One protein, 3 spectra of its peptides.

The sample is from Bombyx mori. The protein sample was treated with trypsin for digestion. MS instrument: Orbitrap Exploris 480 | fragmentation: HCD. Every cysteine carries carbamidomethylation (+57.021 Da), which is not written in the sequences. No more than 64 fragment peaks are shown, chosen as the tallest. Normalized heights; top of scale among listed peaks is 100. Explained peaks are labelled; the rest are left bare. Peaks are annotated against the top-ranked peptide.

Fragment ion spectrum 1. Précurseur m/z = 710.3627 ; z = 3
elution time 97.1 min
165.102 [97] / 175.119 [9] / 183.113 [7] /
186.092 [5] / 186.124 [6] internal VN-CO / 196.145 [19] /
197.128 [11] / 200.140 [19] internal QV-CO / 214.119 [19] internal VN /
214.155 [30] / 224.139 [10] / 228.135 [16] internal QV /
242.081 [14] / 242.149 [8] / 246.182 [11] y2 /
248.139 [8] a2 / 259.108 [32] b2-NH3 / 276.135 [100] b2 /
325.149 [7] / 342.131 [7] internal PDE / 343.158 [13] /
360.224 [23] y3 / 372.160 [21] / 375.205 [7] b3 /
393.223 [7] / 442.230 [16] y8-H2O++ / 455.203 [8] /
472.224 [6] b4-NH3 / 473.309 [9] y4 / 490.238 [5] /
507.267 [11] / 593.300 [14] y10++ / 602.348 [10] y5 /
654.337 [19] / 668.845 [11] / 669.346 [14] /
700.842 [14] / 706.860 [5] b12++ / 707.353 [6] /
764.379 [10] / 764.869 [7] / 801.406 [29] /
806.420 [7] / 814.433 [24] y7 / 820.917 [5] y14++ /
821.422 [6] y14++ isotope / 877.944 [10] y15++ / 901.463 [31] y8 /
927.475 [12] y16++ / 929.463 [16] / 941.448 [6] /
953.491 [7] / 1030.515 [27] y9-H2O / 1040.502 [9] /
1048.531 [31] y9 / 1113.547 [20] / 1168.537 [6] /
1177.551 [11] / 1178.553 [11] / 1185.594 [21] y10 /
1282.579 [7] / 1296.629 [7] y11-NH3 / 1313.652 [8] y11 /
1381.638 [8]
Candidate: FQVNIDVQHFSPDEINVK (almost certain, 99%)
Likely also present: QIM[+15.9949]TQFFNFAR (2+), giving y1 175.119, b2 242.149, y3 393.223, y4 507.267, y5 654.337, y6 801.406, y7 929.463, y9 1177.551

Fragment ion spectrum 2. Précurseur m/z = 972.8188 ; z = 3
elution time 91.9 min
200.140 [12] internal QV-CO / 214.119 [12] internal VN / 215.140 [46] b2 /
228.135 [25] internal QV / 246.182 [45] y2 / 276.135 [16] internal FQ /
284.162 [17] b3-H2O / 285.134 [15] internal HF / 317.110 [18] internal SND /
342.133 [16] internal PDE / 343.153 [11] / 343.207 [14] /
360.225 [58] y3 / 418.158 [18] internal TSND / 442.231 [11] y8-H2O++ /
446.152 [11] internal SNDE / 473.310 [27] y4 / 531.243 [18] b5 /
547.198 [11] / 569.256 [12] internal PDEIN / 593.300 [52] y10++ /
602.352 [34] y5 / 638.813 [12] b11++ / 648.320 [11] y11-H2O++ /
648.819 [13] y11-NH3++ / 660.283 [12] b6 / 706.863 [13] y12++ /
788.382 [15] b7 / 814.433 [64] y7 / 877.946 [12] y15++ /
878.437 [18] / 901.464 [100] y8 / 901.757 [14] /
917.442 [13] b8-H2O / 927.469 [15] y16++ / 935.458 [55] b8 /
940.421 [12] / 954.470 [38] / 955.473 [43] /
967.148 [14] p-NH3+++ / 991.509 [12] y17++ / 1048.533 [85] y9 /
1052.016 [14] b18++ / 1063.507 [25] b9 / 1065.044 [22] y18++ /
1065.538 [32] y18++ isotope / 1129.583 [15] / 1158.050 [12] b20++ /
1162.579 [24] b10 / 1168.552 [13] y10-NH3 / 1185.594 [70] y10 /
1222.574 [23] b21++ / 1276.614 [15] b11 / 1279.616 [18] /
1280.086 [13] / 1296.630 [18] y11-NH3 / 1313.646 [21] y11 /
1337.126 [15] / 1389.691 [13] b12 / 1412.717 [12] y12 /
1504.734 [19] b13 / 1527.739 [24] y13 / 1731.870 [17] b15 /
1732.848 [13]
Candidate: ITSNDEKFQVNIDVQHFSPDEINVK (almost certain, 99%)

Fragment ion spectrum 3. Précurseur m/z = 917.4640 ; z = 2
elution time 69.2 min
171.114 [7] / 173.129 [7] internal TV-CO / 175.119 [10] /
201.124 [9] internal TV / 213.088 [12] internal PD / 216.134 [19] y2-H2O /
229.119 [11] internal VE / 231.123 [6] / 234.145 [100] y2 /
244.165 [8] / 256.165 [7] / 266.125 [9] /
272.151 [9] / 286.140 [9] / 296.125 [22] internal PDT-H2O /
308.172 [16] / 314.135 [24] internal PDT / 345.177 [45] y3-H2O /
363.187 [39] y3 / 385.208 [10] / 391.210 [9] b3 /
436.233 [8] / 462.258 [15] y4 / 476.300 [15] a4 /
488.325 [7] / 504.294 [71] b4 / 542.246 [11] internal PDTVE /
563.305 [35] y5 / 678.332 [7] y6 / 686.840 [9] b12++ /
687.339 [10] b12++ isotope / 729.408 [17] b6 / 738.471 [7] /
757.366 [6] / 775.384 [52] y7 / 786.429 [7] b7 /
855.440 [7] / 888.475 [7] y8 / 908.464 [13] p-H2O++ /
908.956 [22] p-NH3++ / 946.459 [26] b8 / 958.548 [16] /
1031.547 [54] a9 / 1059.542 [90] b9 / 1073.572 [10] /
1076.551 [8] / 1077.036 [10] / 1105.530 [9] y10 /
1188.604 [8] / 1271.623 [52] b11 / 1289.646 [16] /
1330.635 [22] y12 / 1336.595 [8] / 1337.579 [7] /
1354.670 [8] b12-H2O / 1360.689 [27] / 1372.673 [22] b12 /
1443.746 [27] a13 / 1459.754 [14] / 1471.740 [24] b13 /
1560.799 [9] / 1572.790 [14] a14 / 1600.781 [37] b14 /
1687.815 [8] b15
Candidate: RYALPQGCLPDTVESK (almost certain, 99%)

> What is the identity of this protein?
SHSP domain-containing protein (101736652, A0A8R1WFA8).

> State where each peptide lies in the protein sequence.
ITSNDEKFQVNIDVQHFSPDEINVK (95-119), FQVNIDVQHFSPDEINVK (102-119), RYALPQGCLPDTVESK (148-163).

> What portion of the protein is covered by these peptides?
They cover 41 of 210 residues (20%).